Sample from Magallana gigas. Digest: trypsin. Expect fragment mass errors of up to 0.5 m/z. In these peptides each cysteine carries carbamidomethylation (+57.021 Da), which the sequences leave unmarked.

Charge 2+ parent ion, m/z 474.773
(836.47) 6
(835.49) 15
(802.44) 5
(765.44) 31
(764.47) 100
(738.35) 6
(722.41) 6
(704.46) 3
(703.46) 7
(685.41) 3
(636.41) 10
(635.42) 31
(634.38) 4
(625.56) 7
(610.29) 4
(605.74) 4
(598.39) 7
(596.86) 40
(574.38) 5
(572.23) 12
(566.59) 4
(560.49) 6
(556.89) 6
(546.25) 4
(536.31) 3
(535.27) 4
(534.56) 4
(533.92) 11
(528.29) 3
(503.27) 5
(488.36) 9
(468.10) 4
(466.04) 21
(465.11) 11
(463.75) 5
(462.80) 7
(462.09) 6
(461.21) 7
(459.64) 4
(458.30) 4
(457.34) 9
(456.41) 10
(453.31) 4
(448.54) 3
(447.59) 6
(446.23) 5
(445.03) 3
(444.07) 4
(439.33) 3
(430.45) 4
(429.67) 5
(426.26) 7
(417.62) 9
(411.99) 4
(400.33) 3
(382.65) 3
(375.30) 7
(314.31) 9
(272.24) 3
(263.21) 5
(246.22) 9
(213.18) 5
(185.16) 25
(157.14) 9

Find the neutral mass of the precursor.
947.531 Da, calculated as (m/z − 1.00728) × 2.

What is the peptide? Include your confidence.
LAEFLEVK - near certain, 99%

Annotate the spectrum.
* 157.14 = a2
* 185.16 = b2
* 246.22 = y2
* 314.31 = b3
* 375.30 = y3
* 461.21 = b4
* 466.04 = prec-18^2+
* 488.36 = y4
* 574.38 = b5
* 635.42 = y5
* 636.41 = y5 isotope
* 685.41 = b6-18
* 703.46 = b6
* 704.46 = b6 isotope
* 764.47 = y6
* 765.44 = y6 isotope
* 802.44 = b7
* 835.49 = y7
* 836.47 = y7 isotope

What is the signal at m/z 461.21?
m/z 461.21 is due to b4, that is, the first 4 residues (LAEF), charge 1+.

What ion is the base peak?
The ion at m/z 764.47 is y6, corresponding to the last 6 residues (EFLEVK), charge 1+.

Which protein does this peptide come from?
Sulfotransferase 1C4 (CGI_10004188, K1PR19), residues 203 to 210; number of other genes with the same peptide: 5.